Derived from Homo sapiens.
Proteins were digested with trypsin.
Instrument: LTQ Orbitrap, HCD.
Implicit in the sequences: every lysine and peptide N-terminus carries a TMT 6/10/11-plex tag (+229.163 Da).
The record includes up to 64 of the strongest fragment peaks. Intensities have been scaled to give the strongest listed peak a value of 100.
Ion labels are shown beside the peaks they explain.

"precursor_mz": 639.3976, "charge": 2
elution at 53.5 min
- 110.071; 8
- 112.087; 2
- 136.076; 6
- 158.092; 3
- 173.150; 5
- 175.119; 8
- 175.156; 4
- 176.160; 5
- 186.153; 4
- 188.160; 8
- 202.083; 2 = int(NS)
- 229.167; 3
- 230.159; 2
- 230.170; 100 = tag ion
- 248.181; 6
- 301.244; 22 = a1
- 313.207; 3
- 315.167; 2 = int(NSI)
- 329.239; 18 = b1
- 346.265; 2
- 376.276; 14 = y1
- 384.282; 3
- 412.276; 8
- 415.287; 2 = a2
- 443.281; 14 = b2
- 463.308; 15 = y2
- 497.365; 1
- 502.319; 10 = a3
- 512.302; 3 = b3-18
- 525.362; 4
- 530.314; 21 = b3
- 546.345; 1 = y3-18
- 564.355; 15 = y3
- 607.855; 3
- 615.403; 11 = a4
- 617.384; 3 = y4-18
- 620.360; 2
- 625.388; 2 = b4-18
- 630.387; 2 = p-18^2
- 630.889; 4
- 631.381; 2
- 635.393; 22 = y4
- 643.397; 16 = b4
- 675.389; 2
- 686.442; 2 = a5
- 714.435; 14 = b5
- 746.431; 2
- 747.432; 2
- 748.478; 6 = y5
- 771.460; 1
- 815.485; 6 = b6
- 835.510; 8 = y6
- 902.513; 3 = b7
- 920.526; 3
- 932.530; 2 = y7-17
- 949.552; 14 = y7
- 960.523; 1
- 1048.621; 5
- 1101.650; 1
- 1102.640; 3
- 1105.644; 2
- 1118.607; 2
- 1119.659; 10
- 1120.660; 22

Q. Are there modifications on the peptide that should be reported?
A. None.

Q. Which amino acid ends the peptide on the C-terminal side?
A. Lysine (K)

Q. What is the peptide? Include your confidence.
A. VNSIATSK
Match confidence: 99%